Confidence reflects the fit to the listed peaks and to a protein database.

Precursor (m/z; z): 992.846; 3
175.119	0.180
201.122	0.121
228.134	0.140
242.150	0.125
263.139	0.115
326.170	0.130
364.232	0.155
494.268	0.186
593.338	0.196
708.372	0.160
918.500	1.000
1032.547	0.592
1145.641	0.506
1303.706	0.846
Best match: QVVNWGESTFIQNGISAINPIDVTAFR 0.90
Mods: none
Elemental formula: C134H206N36O41
Cleavages seen: 9 of 26
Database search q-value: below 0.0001
Species: Pseudomonas aeruginosa
Observed mass: 2975.516 Da
Order taken from the database: Q1-V2, V3-I15, S16-A17, P20-I21, T24-F26
Peak labels:
175.119: y1
494.268: y4
593.338: y5
708.372: y6
918.500: y8
1032.547: y9
1145.641: y10
1303.706: y12
228.134: b2
201.122: int. IS
242.150: int. IQ
326.170: int. PID

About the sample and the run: The material is from Pseudomonas aeruginosa PAO1. The sample: material: cells; medium: M9 minimal medium; time: 16 h (mid-log phase). The enzyme used for digestion was trypsin. Recorded on Q Exactive.